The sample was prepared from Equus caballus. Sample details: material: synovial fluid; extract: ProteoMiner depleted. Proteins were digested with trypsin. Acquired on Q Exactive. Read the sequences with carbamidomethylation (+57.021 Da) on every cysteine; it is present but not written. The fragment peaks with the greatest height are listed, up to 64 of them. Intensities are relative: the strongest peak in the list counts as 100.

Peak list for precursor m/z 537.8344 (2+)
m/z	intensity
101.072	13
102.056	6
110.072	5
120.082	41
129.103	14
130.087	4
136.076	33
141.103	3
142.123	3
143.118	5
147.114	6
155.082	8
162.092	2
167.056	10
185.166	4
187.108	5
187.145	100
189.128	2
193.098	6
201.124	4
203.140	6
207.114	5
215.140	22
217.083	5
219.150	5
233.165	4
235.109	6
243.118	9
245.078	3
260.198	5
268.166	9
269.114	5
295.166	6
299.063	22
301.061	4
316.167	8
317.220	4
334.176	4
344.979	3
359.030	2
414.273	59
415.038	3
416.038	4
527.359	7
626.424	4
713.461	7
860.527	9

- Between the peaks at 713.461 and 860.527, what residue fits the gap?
  The match is phenylalanine (F): gap 147.066, residue mass 147.068.

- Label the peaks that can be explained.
  y1 at 147.114; y2 at 260.198; y3 at 317.220; y4 at 414.273; y5 at 527.359; y6 at 626.424; y7 at 713.461; y8 at 860.527; b2 at 215.140; y1-H2O at 129.103; y1-NH3 at 130.087; a2 at 187.145; int(PG) at 155.082; int(SV) at 187.108; int(FS-CO) at 207.114; int(FS) at 235.109; int(IPG) at 268.166; int(FSV-H2O) at 316.167; int(FSV) at 334.176; imm. F at 120.082

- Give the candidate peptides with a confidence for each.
  #1 TLFSVIPGLK: confident

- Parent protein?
  Inter-alpha-trypsin inhibitor heavy chain 4 (ITIH4, A0A3Q2H3F6), residues 871 to 880.

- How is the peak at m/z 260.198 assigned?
  m/z 260.198 is labelled y2, which refers to the last 2 residues (LK), charge 1+.

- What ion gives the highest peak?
  Ion a2 is the peak at m/z 187.145: the first 2 residues (TL), charge 1+, minus CO.

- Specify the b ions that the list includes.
  b2.